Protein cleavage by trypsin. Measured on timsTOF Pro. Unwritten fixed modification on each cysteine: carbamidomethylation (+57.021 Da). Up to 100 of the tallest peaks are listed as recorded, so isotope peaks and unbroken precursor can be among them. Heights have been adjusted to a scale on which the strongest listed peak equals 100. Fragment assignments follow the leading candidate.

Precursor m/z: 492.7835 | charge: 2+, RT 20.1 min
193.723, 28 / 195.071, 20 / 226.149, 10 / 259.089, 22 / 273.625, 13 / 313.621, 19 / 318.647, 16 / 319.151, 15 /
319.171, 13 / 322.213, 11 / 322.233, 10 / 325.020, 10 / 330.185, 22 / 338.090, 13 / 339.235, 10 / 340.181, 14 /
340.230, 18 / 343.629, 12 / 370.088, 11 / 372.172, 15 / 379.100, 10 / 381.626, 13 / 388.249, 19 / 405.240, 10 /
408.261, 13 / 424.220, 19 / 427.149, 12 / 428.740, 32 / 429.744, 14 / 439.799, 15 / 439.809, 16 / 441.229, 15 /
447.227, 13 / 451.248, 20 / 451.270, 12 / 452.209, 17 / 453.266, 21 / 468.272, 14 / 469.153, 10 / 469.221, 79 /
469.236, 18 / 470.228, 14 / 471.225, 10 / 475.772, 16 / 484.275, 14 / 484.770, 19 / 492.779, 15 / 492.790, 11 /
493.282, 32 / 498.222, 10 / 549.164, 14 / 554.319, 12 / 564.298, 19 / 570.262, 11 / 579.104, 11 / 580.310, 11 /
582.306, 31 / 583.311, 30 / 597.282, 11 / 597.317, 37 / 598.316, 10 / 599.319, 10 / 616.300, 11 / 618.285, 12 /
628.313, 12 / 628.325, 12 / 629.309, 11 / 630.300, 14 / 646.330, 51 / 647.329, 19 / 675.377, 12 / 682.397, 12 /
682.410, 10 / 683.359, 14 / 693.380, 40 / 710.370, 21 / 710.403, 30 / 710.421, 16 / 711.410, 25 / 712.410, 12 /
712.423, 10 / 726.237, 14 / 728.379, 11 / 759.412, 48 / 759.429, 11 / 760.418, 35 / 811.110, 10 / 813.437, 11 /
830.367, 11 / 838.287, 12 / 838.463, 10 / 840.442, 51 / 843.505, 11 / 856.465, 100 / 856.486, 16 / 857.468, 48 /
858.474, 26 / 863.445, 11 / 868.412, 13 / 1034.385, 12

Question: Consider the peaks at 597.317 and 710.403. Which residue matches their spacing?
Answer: The gap equals 113.086 and corresponds to leucine or isoleucine (L/I), which has a residue mass of 113.084.

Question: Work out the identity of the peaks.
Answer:
- y3, 388.249
- y5, 646.330
- y6, 759.429
- y7, 856.486
- y7++, 428.740
- b2, 226.149
- b3, 339.235
- b4, 468.272
- b5, 597.317
- b6, 710.403
- b7, 838.463
- y5-H2O, 628.325
- b3-NH3, 322.213
- b4-NH3, 451.248
- b6-NH3, 693.380
- a6, 682.410
- prec-NH3++, 484.275
- PIE internal, 340.181
- IEE internal, 372.172
- PIEE internal, 469.221
- PIEEL internal, 582.306
- PIEE internal 13C, 470.228
- b5 13C, 598.316
- y5 13C, 647.329
- b6 13C, 711.410
- b6 13C2, 712.410

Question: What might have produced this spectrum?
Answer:
1. KPIEELQK, probability 99%

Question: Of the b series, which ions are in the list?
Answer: b2, b3, b4, b5, b6 and b7.

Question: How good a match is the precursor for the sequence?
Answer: The error is -12.9 ppm relative to the theoretical m/z of 492.7898.